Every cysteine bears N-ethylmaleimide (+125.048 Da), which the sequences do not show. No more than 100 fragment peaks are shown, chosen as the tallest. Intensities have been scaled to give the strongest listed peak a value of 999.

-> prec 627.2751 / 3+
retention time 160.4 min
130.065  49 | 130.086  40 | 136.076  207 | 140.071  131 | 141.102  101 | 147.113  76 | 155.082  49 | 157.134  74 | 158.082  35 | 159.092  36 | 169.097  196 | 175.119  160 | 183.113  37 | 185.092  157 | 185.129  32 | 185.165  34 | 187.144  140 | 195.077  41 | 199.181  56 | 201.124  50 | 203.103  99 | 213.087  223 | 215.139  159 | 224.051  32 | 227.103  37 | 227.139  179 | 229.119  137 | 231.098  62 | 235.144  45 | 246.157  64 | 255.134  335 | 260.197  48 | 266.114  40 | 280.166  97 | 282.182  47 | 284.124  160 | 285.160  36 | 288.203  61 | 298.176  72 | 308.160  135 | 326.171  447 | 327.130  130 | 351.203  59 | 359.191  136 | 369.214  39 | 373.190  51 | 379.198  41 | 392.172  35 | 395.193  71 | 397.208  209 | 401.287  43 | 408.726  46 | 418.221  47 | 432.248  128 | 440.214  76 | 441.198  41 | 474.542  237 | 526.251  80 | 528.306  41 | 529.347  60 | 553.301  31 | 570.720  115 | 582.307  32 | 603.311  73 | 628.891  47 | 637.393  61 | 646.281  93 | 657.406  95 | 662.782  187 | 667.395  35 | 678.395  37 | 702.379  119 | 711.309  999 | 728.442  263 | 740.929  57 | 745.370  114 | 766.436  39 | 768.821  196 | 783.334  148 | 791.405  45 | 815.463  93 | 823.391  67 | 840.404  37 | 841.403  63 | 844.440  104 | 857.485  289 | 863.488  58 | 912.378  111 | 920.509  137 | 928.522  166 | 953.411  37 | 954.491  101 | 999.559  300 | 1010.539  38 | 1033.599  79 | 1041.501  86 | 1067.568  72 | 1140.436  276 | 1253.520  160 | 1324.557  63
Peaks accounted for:
175.119	y1
418.221	y3
646.281	y4
783.334	y5
392.172	y5^2
912.378	y6
1140.436	y7
570.720	y7^2
1253.520	y8
1324.557	y9
662.782	y9^2
711.309	y10^2
768.821	y11^2
231.098	b2
213.087	b2-18
326.171	b3-18
441.198	b4-18
203.103	a2
282.182	internal PAL
284.124	internal DPA
397.208	internal IDPA
159.092	W immonium
Likeliest peptide: ETIDPALCEHCGWR [99%]
Molecular formula: C81H118N22O26S2; Theoretical neutral mass: 1878.8029 Da; Error: +0.3 ppm; Backbone bonds with an ion: 11 of 13; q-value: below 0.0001; Source protein: Centrosome-associated zinc finger protein Cp190 (Cp190, Q24478); Residues: 500-513; Observed mass: 1878.803 Da; Order not shown by the fragments: E1-T2, G12-W13

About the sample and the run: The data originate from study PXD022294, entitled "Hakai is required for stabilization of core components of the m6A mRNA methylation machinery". In terms of species, the sample is from Drosophila melanogaster. Experimental condition: strain: S2R+; material: cells; genotype: control knockdown (lacZ dsRNA). Digest: trypsin. Fragmentation: HCD; instrument: Q Exactive Plus.